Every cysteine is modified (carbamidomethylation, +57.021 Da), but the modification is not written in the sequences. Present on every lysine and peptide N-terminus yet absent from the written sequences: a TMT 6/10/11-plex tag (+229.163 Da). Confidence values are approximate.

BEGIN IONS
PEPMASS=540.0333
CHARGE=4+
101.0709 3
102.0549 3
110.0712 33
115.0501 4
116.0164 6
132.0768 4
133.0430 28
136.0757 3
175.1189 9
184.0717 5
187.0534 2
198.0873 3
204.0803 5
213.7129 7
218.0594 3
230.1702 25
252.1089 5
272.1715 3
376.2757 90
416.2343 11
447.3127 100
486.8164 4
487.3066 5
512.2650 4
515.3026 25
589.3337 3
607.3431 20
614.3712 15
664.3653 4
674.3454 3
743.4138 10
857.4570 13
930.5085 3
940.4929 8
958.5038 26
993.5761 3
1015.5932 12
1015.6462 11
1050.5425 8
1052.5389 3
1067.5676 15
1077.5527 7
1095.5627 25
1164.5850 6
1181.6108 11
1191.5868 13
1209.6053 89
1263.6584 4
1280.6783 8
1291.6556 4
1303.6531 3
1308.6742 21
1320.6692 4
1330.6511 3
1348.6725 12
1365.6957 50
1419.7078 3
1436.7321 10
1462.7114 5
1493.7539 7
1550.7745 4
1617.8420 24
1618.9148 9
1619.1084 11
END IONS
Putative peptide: GEVVENTHNVGAGGCAK
Confidence: near certain, 99%
Molecular formula: C84[13C]8H151N25[15N]2O30S | Calculated monoisotopic mass: 2156.1050 Da | Cleavages seen: 15 of 16 | Source protein: Gastrokine-2 (GKN2, Q86XP6) | Residues: 151-167 | Neutral mass: 2156.104 Da | Order taken from the database: G1-E2
Fragment annotation: 376.2757 y1, 447.3127 y2, 607.3431 y3, 664.3653 y4, 416.2343 b2, 515.3026 b3, 614.3712 b4, 743.4138 b5, 857.4570 b6, 958.5038 b7, 1095.5627 b8, 1209.6053 b9, 1308.6742 b10, 1365.6957 b11, 1436.7321 b12, 1493.7539 b13, 1550.7745 b14, 589.3337 y3-H2O, 940.4929 b7-H2O, 1077.5527 b8-H2O, 1191.5868 b9-H2O, 1291.6556 b10-NH3, 1348.6725 b11-NH3, 674.3454 b11-H2O++, 1419.7078 b12-NH3, 487.3066 a3, 930.5085 a7, 1067.5676 a8, 1181.6108 a9, 1280.6783 a10, 115.0501 internal GG, 218.0594 internal GC, 252.1089 internal HN, 102.0549 immonium E, 110.0712 immonium H, 133.0430 immonium C(cam), 230.1702 whole tag

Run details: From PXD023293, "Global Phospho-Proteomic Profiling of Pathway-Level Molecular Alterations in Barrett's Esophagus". Sample species: Homo sapiens. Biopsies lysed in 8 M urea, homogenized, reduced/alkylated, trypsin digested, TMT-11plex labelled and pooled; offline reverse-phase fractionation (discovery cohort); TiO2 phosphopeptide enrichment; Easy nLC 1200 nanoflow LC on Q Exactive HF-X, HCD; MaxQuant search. Recorded for this sample: material: esophageal biopsy; multiplexed: Barrett's esophagus, paired adjacent normal and non-Barrett's control biopsies. Proteins were proteolysed with trypsin. Acquisition instrument: Q Exactive HF-X. Note that fragments of known charge are reported as if singly charged.